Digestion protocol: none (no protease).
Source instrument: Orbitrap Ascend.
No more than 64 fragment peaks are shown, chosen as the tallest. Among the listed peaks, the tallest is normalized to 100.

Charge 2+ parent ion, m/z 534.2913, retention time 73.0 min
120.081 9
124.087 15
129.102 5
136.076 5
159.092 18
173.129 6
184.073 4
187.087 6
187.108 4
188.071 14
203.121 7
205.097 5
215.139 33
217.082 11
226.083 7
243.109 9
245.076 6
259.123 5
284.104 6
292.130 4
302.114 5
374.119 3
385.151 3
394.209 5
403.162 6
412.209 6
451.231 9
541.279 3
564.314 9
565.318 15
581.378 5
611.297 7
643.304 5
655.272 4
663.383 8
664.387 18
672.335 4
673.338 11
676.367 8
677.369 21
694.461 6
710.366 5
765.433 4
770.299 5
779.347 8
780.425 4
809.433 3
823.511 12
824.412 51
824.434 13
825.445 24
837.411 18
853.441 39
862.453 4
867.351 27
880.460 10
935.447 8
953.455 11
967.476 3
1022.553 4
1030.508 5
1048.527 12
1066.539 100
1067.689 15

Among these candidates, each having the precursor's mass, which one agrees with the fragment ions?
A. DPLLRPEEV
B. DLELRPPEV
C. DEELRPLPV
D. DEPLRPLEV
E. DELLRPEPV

The answer is DEELRPLPV, option C.

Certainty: 99%
Ion assignments: y2 215.139, a2 217.082, b2 245.076, b3 374.119, y5 581.378, b5 643.304, y6 694.461, y7 823.511, a7 825.445, b7 853.441